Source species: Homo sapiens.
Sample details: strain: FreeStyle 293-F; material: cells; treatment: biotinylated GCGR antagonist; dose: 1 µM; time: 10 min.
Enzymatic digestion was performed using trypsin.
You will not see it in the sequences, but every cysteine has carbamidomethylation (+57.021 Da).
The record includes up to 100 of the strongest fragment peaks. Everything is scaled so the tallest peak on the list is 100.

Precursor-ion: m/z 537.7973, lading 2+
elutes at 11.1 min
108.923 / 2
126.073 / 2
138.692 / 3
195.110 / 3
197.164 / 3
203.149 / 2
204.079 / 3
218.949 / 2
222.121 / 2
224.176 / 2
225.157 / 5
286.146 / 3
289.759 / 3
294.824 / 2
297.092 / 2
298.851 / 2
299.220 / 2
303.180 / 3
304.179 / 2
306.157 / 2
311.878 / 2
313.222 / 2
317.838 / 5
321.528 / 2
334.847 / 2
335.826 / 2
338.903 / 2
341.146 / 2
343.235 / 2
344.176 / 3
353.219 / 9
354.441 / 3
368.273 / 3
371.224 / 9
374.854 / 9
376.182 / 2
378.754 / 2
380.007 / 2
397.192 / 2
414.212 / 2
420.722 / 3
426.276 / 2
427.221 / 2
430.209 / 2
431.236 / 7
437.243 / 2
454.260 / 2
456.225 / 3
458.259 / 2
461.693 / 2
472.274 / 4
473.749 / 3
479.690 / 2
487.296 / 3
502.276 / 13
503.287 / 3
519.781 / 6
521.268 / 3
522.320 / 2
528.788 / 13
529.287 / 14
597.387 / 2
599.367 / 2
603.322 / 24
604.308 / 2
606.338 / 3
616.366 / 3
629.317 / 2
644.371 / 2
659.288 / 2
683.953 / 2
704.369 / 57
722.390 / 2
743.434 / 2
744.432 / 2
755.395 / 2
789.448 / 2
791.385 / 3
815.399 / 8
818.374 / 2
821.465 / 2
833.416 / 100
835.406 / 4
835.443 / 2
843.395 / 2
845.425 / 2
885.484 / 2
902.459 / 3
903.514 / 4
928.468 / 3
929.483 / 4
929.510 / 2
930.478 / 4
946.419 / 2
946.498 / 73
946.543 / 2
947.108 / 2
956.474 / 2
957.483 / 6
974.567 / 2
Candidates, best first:
1. KLETTAQQR, probability 0.99
Matched intensity: 66%
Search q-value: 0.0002
Source protein: Bifunctional 3'-5' exonuclease/ATP-dependent helicase WRN (WRN, Q14191)
Position in protein: 5-13
Taxon: Homo sapiens
Order not fixed by the main ion series: Q8-R9
What each peak is: y7 = 833.416; y8 = 946.498; y6 = 704.369; y5 = 603.322; precursor-NH3^2 = 529.287; y4 = 502.276; precursor-H2O^2 = 528.788; b3 = 371.224; b3-H2O = 353.219; y7-H2O = 815.399; y3 = 431.236; b2-NH3 = 225.157; b4 = 472.274; y8-NH3 = 929.483; y8-H2O = 928.468; y6-NH3^2 = 344.176; a6 = 616.366; y8^2 = 473.749; y2 = 303.180; y2-NH3 = 286.146; b6 = 644.371; b2-H2O = 224.176; y3-NH3 = 414.212; b4-H2O = 454.260; a3 = 343.235; b7-NH3 = 755.395